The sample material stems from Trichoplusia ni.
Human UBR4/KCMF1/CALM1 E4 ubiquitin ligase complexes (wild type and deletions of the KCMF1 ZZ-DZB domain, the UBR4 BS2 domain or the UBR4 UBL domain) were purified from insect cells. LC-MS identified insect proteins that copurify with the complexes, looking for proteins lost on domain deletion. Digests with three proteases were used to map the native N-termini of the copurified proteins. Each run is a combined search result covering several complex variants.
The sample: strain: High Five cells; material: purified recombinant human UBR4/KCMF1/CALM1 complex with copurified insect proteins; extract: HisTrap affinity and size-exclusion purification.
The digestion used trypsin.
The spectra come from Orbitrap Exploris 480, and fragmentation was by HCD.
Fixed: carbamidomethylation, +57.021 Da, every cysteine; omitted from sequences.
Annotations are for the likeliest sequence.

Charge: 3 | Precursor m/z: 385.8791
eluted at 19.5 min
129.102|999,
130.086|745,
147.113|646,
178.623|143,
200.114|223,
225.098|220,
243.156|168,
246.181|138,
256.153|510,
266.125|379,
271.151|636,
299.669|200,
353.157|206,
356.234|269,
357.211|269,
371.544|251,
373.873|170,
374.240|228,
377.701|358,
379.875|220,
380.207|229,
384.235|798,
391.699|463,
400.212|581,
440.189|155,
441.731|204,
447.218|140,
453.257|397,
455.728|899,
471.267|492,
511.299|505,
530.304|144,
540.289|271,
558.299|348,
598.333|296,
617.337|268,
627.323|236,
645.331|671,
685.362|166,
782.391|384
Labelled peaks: 129.102 (y1-H2O); 130.086 (y1-NH3); 147.113 (y1); 200.114 (b1); 225.098 (internal SH); 243.156 (a2); 246.181 (y2); 256.153 (y4++); 266.125 (internal HQ); 271.151 (b2); 299.669 (y5++); 353.157 (internal SHQ); 357.211 (y3-NH3); 374.240 (y3); 379.875 (parent-H2O+++); 380.207 (parent-NH3+++); 384.235 (b3); 391.699 (b7++); 440.189 (internal SSHQ); 447.218 (b8-NH3++); 453.257 (b4-H2O); 455.728 (b8++); 471.267 (b4); 511.299 (y4); 530.304 (a5); 540.289 (b5-H2O); 558.299 (b5); 598.333 (y5); 617.337 (a6); 627.323 (b6-H2O); 645.331 (b6); 685.362 (y6); 782.391 (b7)
Peptide candidates:
1. (+43.01)-RALSSSHQVK [good]
Modified residues: carbamylation on the N-terminus; Molecular formula: C47H82N18O16; Calculated monoisotopic mass: 1154.6156 Da; Matched intensity: 86%; Cleavages seen: 9 of 9; Order taken from the database: none